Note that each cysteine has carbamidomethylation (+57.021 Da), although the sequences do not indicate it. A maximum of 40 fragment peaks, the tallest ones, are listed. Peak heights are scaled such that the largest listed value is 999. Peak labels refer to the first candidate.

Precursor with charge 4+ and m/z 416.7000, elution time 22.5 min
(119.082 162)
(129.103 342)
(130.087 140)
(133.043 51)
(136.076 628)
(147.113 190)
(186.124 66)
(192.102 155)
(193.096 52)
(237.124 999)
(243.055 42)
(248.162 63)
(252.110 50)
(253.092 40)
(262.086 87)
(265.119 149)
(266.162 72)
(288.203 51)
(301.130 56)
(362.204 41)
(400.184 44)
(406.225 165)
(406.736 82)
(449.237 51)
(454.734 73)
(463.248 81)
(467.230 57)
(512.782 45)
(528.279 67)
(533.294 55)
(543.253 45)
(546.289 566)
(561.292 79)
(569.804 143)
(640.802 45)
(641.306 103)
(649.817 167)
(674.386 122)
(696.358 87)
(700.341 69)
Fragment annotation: y1 = 147.113 | y2 = 248.162 | y3 = 362.204 | y4 = 449.237 | y5 = 546.289 | y6 = 674.386 | y7++ = 406.225 | y8++ = 463.248 | y9++ = 512.782 | y10++ = 569.804 | y11++ = 649.817 | y12++ = 700.341 | y12+++ = 467.230 | b2 = 265.119 | y1-H2O = 129.103 | y1-NH3 = 130.087 | y5-H2O = 528.279 | y8-NH3++ = 454.734 | y10-NH3++ = 561.292 | y11-NH3++ = 641.306 | a2 = 237.124 | internal NH = 252.110 | internal TC = 262.086 | internal HK = 266.162 | internal PSNT = 400.184 | imm. C(cam) = 133.043 | imm. Y = 136.076
ID: TYTCNVNHKPSNTK
Match confidence: almost certain, 99%
Modifications: only the fixed ones | Observed mass: 1662.771 Da | Order not shown by the fragments: T1-Y2

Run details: Sample species: Homo sapiens. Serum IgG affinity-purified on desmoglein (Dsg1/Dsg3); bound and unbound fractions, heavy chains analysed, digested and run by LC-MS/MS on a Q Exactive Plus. Experimental condition: material: serum antibodies; clinical group: pemphigus; extract: desmoglein affinity-purified (bound) fraction; method: LC-MS/MS, Q Exactive Plus. Dissociation method: HCD.